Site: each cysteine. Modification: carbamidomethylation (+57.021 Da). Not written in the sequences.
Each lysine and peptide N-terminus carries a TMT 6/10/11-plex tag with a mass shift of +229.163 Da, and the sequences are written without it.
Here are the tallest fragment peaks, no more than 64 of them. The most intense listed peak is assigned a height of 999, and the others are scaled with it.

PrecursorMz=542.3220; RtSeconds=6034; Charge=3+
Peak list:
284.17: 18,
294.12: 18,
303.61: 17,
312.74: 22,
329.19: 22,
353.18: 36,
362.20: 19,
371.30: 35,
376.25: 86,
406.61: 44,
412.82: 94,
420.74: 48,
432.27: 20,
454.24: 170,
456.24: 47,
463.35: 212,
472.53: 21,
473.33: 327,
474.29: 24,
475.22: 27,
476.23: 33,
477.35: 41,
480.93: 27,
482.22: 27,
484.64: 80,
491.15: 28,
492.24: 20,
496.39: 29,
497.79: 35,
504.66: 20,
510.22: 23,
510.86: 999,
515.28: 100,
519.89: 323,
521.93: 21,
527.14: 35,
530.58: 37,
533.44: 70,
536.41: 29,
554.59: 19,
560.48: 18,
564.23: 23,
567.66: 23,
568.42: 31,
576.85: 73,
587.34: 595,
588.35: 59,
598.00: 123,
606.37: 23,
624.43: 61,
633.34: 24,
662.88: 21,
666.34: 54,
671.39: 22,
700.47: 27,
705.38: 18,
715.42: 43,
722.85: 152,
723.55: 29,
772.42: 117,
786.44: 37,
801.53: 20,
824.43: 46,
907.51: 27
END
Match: VQFFSSNLPK [0.90]
Modifications: only the fixed ones
Precursor error: +3.2 ppm
Matched intensity: 37%
Backbone bonds with an ion: 5 of 9
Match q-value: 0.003
Protein: Phosphatidylinositol 3,4,5-trisphosphate 3-phosphatase TPTE2 (TPTE2, Q6XPS3)
Organism: Homo sapiens
Order not shown by the fragments: Q2-S6
Interpreted peaks:
* 329.19 = b1
* 376.25 = y1
* 454.24 = b6-H2O²⁺
* 463.35 = b6²⁺
* 473.33 = y2
* 474.29 = y2 13C
* 519.89 = b7²⁺
* 587.34 = b3-NH3
* 588.35 = b3-NH3 13C
* 700.47 = y4

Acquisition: Taxonomy: Homo sapiens. Protein digestion was performed with trypsin. Fragmentation was carried out by CID, with Orbitrap Fusion Lumos as the instrument. Fragments were measured at unit resolution, so match them within 0.5 m/z.